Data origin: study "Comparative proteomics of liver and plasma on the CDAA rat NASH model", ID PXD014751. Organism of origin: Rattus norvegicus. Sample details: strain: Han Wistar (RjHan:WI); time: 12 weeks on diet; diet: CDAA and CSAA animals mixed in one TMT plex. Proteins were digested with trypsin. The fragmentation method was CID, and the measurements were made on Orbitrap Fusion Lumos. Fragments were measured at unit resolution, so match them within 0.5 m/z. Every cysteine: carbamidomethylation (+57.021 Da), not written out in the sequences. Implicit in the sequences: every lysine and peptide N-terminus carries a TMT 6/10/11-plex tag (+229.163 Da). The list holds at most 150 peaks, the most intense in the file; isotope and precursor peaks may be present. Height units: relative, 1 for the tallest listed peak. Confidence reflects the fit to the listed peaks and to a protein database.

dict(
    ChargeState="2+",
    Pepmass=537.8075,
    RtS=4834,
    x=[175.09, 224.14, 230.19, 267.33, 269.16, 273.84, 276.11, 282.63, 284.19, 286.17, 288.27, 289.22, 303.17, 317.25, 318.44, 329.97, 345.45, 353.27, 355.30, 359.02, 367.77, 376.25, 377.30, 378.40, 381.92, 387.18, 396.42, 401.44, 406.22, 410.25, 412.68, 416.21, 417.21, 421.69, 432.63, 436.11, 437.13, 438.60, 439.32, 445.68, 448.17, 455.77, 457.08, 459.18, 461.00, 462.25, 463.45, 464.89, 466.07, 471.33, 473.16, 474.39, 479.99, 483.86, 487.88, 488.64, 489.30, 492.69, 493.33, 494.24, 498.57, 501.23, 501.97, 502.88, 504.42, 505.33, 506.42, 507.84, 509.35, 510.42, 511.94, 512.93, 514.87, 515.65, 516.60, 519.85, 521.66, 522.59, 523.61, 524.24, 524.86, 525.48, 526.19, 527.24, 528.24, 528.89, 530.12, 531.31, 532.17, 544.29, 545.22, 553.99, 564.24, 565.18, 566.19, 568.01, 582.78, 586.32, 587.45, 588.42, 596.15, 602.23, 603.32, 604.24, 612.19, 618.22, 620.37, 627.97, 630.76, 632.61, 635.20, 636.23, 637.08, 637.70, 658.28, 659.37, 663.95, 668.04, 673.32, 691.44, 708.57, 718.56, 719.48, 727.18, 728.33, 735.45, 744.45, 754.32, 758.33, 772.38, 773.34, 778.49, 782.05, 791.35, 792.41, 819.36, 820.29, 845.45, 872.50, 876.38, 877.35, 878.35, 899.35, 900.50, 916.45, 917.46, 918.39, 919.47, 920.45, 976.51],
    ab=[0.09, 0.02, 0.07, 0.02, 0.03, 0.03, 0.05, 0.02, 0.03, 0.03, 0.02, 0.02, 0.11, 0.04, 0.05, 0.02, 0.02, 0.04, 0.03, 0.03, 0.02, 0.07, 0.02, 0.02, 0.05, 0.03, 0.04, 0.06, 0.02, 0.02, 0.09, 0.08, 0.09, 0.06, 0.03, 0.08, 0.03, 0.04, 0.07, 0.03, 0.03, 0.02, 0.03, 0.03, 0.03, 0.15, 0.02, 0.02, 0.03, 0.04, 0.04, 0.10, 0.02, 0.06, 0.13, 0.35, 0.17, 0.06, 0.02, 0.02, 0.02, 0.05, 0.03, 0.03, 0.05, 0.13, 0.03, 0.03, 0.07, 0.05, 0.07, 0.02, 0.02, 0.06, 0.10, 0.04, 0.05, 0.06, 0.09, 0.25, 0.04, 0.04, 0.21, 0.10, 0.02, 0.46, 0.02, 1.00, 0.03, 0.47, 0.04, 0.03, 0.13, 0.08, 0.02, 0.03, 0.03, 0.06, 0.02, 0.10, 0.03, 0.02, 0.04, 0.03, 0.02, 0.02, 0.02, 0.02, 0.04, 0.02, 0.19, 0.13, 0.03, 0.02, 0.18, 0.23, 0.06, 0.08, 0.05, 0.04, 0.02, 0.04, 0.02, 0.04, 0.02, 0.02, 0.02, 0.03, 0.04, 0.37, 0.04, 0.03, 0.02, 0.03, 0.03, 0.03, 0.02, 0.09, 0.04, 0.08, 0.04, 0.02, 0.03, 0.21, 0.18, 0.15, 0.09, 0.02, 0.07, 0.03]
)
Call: SVDQLQR
Estimated confidence: 0.99
PTMs: only the fixed ones | Elemental formula: C42[13C]4H80N13[15N]O15 | Calculated monoisotopic mass: 1073.6032 Da | Error: -2.6 ppm | Protein: 55 kDa erythrocyte membrane protein (Mpp1, Q6F6B2) | Taxon: Rattus norvegicus | Measured neutral mass: 1073.600 Da | Order not shown by the fragments: V2-D3, Q4-L5
Fragment ions: 175.09 (y1); 286.17 (y2-NH3); 303.17 (y2); 317.25 (b1); 416.21 (y3 or b2); 528.89 (p-H2O++); 531.31 (b3); 532.17 (b3 isotope); 544.29 (y4); 545.22 (y4 isotope); 659.37 (y5 or b4); 772.38 (b5); 773.34 (b5 isotope); 900.50 (b6)